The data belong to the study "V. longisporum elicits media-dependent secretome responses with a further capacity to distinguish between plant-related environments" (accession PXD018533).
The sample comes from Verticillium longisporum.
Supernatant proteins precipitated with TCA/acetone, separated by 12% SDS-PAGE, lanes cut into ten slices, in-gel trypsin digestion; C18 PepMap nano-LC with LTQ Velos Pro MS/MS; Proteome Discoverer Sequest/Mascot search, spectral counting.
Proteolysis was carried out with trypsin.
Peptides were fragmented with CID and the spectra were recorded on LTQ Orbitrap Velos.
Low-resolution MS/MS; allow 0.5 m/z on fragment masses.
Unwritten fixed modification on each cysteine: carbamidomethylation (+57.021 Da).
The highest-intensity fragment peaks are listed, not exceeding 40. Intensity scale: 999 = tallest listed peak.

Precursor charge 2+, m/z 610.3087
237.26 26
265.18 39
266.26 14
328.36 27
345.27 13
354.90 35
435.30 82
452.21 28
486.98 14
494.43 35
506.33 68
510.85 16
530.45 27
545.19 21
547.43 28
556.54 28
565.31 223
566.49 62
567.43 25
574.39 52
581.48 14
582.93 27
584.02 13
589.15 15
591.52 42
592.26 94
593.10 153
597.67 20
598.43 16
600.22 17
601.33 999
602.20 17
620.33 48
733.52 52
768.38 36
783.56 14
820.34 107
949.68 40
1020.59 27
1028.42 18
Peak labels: 435.30 = y3, 506.33 = y4, 601.33 = precursor-H2O++, 620.33 = y5, 733.52 = y6, 768.38 = b8-NH3, 820.34 = y7, 1020.59 = y9
Interpretation: QAAESLNAM(+15.99)IR
P(correct): 99%
Chemical formula: C49H86N16O18S
Precursor error: +0.1 ppm
Intensity explained: 54%
Bond coverage: 6 of 10
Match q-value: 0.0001